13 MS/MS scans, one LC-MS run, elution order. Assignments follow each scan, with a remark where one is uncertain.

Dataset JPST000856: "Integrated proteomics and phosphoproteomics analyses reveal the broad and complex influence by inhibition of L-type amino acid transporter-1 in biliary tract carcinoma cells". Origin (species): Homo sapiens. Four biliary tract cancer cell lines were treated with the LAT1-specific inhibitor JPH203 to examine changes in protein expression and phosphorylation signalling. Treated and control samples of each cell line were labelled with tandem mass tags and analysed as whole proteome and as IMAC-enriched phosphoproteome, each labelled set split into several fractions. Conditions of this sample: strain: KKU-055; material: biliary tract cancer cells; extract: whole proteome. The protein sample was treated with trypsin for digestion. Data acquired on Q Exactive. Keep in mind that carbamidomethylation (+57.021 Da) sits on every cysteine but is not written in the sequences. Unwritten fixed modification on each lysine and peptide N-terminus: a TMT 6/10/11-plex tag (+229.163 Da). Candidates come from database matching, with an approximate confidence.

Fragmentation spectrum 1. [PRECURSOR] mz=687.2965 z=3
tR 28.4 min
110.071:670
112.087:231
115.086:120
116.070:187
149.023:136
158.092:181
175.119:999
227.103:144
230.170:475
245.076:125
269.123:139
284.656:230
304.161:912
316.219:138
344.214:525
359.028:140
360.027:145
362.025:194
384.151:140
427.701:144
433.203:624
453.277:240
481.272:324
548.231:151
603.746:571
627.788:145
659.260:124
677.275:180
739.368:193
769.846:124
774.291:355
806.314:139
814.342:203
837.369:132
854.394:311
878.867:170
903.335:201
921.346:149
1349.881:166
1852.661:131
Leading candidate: NHSGNDERDEEDEER
Probability: 99%
Also possible: nothing close
Mods: only the fixed ones | Error: -0.0 ppm | Cleavages seen: 12 of 14 | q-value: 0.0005 | Observed mass: 2058.868 Da
Assigned peaks:
* 175.119 = y1
* 304.161 = y2
* 110.071 = imm H
* 433.203 = y3
* 603.746 = y9++
* 344.214 = b1
* 230.170 = cleaved tag
* 481.272 = b2
* 854.394 = b6
* 453.277 = a2
* 112.087 = imm R-NH3
* 284.656 = b3++
* 814.342 = b12++
* 903.335 = y7-H2O
* 739.368 = b5
* 158.092 = y1-NH3
* 677.275 = y5
* 878.867 = b13++
* 548.231 = y4
* 921.346 = y7
* 627.788 = b9++
* 427.701 = b6++
* 806.314 = y6
* 316.219 = a1
* 837.369 = b6-NH3
* 245.076 = internal-DE
* 659.260 = y5-H2O

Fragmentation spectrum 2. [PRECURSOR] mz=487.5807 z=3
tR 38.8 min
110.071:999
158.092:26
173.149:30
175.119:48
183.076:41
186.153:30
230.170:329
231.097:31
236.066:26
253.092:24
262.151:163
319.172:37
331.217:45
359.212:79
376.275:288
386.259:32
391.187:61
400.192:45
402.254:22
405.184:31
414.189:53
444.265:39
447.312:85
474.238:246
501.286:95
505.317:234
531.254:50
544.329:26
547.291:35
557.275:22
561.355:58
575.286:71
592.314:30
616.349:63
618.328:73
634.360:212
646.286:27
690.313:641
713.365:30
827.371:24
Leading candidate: EDTDHEEK
Probability: 99%
Also possible: nothing close
Mods: only the fixed ones | Error: +0.4 ppm | Cleavages seen: 7 of 7 | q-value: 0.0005 | Observed mass: 1459.720 Da
Assigned peaks:
* 110.071 = imm H
* 690.313 = b4
* 230.170 = cleaved tag
* 376.275 = y1
* 474.238 = b2
* 505.317 = y2
* 634.360 = y3
* 359.212 = b1
* 575.286 = b3
* 616.349 = y3-H2O
* 414.189 = b5++
* 331.217 = a1
* 547.291 = a3
* 405.184 = b5-H2O++
* 253.092 = internal-DH
* 827.371 = b5
* 557.275 = b3-H2O

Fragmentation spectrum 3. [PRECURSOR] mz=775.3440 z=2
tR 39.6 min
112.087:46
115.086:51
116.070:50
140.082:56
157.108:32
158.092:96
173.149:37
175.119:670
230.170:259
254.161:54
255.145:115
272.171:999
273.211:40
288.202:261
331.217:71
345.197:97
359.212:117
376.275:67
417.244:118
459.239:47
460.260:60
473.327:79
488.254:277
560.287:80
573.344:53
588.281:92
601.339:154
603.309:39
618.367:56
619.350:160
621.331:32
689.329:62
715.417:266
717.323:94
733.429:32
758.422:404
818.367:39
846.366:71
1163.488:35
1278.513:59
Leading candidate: DNEEETTDDPR
Probability: 98%
Also possible: nothing close
Mods: only the fixed ones | Error: -0.5 ppm | Cleavages seen: 8 of 10 | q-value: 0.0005 | Observed mass: 1548.673 Da
Assigned peaks:
* 272.171 = y2
* 175.119 = y1
* 230.170 = cleaved tag
* 255.145 = y2-NH3
* 345.197 = b1
* 158.092 = y1-NH3
* 717.323 = b4
* 588.281 = b3
* 560.287 = a3
* 846.366 = b5
* 689.329 = a4
* 1278.513 = b9
* 254.161 = y2-H2O
* 459.239 = b2
* 112.087 = imm R-NH3
* 818.367 = a5
* 1163.488 = b8
* 157.108 = y1-H2O

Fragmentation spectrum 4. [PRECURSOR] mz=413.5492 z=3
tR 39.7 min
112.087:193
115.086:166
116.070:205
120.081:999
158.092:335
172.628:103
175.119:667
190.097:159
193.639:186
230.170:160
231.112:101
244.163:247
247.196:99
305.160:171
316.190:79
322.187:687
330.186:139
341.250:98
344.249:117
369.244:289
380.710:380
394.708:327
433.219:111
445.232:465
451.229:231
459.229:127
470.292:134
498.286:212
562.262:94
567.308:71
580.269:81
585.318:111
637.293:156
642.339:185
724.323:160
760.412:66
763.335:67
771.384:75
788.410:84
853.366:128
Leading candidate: RESGEEFR
Probability: 99%
Also possible: nothing close
Mods: only the fixed ones | Error: +0.3 ppm | Cleavages seen: 7 of 7 | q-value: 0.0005 | Observed mass: 1237.626 Da
Assigned peaks:
* 120.081 = imm F
* 322.187 = y2
* 175.119 = y1
* 158.092 = y1-NH3
* 394.708 = b5++
* 451.229 = y3
* 498.286 = b2-NH3
* 112.087 = imm R-NH3
* 193.639 = b1++
* 642.339 = b4-NH3
* 305.160 = y2-NH3
* 230.170 = cleaved tag
* 724.323 = y6
* 637.293 = y5
* 330.186 = b4++
* 853.366 = y7
* 459.229 = b6++
* 433.219 = y3-H2O
* 585.318 = b3-NH3
* 562.262 = y4-H2O
* 788.410 = b5
* 580.269 = y4
* 771.384 = b5-NH3
* 760.412 = a5

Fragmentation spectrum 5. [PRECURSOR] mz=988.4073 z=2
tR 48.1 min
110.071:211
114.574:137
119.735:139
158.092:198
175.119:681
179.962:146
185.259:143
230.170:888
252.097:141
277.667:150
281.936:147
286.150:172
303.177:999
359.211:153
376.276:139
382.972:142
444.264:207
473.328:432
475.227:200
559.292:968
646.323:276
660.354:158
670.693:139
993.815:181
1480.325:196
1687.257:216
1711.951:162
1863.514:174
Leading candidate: VDDSPSTSGGSS[+79.9663]DGDQR
Probability: 20%
Also possible: VDDSPS[+79.9663]TSGGSSDGDQR (20%); VDDSPSTSGGS[+79.9663]SDGDQR (20%); VDDSPSTS[+79.9663]GGSSDGDQR (15%); something else (25%)
Observed mass: 1974.800 Da
Assigned peaks for the leading candidate:
* 303.177 = y2
* 559.292 = b3
* 230.170 = cleaved tag
* 175.119 = y1
* 646.323 = b4
* 444.264 = b2
* 475.227 = y4
* 158.092 = y1-NH3
* 286.150 = y2-NH3

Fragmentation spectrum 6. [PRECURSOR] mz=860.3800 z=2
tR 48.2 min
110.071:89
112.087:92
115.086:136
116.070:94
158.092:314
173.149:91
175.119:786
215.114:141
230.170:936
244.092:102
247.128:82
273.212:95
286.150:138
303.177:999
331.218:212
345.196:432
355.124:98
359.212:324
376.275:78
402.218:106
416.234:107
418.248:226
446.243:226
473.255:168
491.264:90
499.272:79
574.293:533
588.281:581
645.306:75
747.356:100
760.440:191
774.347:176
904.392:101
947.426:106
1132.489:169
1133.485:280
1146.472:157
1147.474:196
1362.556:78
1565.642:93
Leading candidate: EGGDGEEQDVGDAGR
Probability: 90%
Also possible: nothing close
Mods: only the fixed ones | Error: -5.3 ppm | Cleavages seen: 9 of 14 | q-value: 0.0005 | Observed mass: 1718.745 Da
Assigned peaks:
* 303.177 = y3
* 230.170 = cleaved tag
* 175.119 = y1
* 588.281 = b4
* 574.293 = y6
* 359.212 = b1
* 158.092 = y1-NH3
* 331.218 = a1
* 1147.474 = b9 13C
* 774.347 = b6
* 1132.489 = y11
* 473.255 = b3
* 1146.472 = b9
* 215.114 = y2-NH3
* 286.150 = y3-NH3
* 416.234 = b2
* 244.092 = internal-QD
* 112.087 = imm R-NH3
* 645.306 = b5

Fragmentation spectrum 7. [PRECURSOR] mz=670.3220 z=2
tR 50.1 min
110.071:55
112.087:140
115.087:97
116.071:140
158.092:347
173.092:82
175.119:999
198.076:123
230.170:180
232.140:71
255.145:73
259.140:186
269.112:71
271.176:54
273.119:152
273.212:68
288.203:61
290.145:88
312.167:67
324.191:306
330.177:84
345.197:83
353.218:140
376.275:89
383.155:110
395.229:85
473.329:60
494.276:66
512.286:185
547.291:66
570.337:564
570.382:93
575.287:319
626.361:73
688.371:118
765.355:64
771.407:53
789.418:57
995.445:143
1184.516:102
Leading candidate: DTEITCSER
Probability: 99%
Also possible: nothing close
Mods: only the fixed ones | Error: +0.5 ppm | Cleavages seen: 5 of 8 | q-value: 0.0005 | Observed mass: 1338.629 Da
Assigned peaks:
* 175.119 = y1
* 158.092 = y1-NH3
* 575.287 = b3
* 230.170 = cleaved tag
* 995.445 = y8
* 112.087 = imm R-NH3
* 688.371 = b4
* 345.197 = b1
* 547.291 = a3
* 765.355 = y6
* 789.418 = b5
* 771.407 = b5-H2O

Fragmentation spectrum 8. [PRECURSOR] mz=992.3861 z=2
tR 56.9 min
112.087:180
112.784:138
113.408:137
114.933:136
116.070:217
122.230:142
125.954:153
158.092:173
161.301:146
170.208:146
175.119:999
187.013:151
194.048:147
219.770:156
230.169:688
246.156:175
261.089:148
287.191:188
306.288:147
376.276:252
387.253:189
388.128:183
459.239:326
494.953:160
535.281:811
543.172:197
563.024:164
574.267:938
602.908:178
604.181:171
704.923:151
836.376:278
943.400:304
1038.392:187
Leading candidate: GGDDYS[+79.9663]EDEGDSSVSR
Probability: 60%
Also possible: GGDDY[+79.9663]SEDEGDSSVSR (30%)
Observed mass: 1982.758 Da
Assigned peaks for the leading candidate:
* 175.119 = y1
* 574.267 = b4
* 535.281 = y5
* 230.169 = cleaved tag
* 459.239 = b3
* 943.400 = parent-H3PO4++
* 836.376 = y8
* 287.191 = b1
* 112.087 = imm R-NH3
* 158.092 = y1-NH3

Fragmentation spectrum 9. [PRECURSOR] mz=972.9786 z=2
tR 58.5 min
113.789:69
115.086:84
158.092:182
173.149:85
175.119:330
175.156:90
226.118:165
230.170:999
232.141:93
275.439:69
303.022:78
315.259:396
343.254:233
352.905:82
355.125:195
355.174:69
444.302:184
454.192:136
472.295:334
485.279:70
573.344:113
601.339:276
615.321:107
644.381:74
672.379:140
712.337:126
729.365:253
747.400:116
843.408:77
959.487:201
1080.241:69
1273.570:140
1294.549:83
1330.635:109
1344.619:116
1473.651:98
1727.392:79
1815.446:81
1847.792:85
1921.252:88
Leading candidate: IEEAGTEQEGGPQGGTR
Probability: 99%
Also possible: nothing close
Mods: only the fixed ones | Error: +2.0 ppm | Cleavages seen: 8 of 16 | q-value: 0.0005 | Observed mass: 1943.943 Da
Assigned peaks:
* 230.170 = cleaved tag
* 315.259 = a1
* 472.295 = b2
* 175.119 = y1
* 601.339 = b3
* 729.365 = y8
* 343.254 = b1
* 959.487 = b7
* 444.302 = a2
* 158.092 = y1-NH3
* 226.118 = internal-PQ
* 672.379 = b4
* 1273.570 = y13
* 712.337 = y8-NH3
* 1344.619 = y14
* 573.344 = a3
* 1330.635 = b11
* 615.321 = y6
* 1473.651 = y15
* 644.381 = a4

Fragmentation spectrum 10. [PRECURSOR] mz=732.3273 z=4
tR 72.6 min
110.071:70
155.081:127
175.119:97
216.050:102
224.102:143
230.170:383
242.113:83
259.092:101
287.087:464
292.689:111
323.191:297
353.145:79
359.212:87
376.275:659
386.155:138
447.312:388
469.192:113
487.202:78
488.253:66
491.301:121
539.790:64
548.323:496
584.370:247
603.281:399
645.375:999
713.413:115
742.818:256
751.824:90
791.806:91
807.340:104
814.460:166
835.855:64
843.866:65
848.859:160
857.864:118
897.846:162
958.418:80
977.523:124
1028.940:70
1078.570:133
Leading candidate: EEDEPEERS[+79.9663]GDETPGSEVPGDK
Probability: 95%
Also possible: nothing close
Mods: phosphorylation on S9 | Error: -0.2 ppm | Cleavages seen: 9 of 21 | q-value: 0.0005 | Observed mass: 2925.280 Da
Assigned peaks:
* 645.375 = y4
* 376.275 = y1
* 548.323 = y3
* 603.281 = b3
* 230.170 = cleaved tag
* 323.191 = y4++
* 742.818 = b11-H3PO4++
* 897.846 = b13-H2O++
* 224.102 = internal-PGS-H2O
* 155.081 = internal-PG
* 491.301 = y2
* 857.864 = b13-H3PO4++
* 807.340 = b12-H3PO4++
* 259.092 = internal-EE
* 791.806 = b11++
* 359.212 = b1
* 242.113 = internal-PGS
* 958.418 = b6
* 488.253 = b2

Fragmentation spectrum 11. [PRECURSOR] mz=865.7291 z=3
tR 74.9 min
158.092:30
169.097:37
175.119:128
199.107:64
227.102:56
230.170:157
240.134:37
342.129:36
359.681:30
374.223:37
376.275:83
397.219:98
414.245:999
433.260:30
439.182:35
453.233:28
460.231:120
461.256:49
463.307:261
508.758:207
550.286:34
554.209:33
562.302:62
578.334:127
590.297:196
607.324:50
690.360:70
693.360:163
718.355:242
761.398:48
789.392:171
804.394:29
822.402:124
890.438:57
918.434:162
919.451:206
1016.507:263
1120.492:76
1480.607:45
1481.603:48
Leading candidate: GSSEQAESDNMDVPPEDDSK
Probability: 99%
Also possible: nothing close
Mods: only the fixed ones | Error: -1.6 ppm | Cleavages seen: 15 of 19 | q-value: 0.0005 | Observed mass: 2594.165 Da
Assigned peaks:
* 1016.507 = y7
* 463.307 = y2
* 718.355 = b5
* 508.758 = y7++
* 919.451 = y6
* 590.297 = b4
* 789.392 = b6
* 693.360 = y4
* 918.434 = b7
* 230.170 = cleaved tag
* 578.334 = y3
* 822.402 = y5
* 460.231 = y6++
* 376.275 = y1
* 1120.492 = b9
* 690.360 = a5
* 199.107 = internal-PE-CO
* 562.302 = a4
* 890.438 = a7
* 227.102 = internal-PE
* 461.256 = b3
* 1481.603 = b12 13C
* 761.398 = a6
* 1480.607 = b12
* 374.223 = b2
* 342.129 = internal-PED
* 439.182 = internal-PPED
* 554.209 = internal-PPEDD
* 433.260 = a3
* 804.394 = y5-H2O

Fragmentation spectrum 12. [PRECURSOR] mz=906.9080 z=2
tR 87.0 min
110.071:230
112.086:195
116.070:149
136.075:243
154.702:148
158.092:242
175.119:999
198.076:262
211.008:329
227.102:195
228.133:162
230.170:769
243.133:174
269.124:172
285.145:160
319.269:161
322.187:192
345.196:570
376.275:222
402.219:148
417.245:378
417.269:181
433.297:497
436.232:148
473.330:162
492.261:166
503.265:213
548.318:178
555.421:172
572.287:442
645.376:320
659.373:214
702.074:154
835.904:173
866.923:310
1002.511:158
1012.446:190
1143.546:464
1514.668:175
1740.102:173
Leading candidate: DGTS[+79.9663]PEEEIEIER
Probability: 99%
Also possible: nothing close
Mods: phosphorylation on S4 | Error: -0.8 ppm | Cleavages seen: 7 of 12 | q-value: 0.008 | Observed mass: 1811.801 Da
Assigned peaks:
* 175.119 = y1
* 230.170 = cleaved tag
* 345.196 = b1
* 1143.546 = y9
* 417.245 = y3
* 158.092 = y1-NH3
* 659.373 = y5
* 503.265 = b3
* 112.086 = imm R-NH3
* 402.219 = b2

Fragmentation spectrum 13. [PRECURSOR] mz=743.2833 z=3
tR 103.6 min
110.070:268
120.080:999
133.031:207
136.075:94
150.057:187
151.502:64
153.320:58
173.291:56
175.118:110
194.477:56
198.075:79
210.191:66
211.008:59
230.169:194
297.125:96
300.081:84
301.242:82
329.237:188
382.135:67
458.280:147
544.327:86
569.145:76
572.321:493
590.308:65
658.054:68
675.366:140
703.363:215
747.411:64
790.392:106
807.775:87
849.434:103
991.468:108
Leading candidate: VENMSSNQDGNDS[+79.9663]DEFM
Probability: 90%
Also possible: VENMSS[+79.9663]NQDGNDSDEFM (10%)
Mods: phosphorylation on S13 | Error: -0.2 ppm | Cleavages seen: 8 of 16 | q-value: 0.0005 | Observed mass: 2226.828 Da
Assigned peaks for the leading candidate:
* 120.080 = imm F
* 572.321 = b3
* 703.363 = b4
* 230.169 = cleaved tag
* 329.237 = b1
* 150.057 = y1
* 458.280 = b2
* 675.366 = a4
* 991.468 = b7
* 790.392 = b5
* 297.125 = y2
* 544.327 = a3
* 301.242 = a1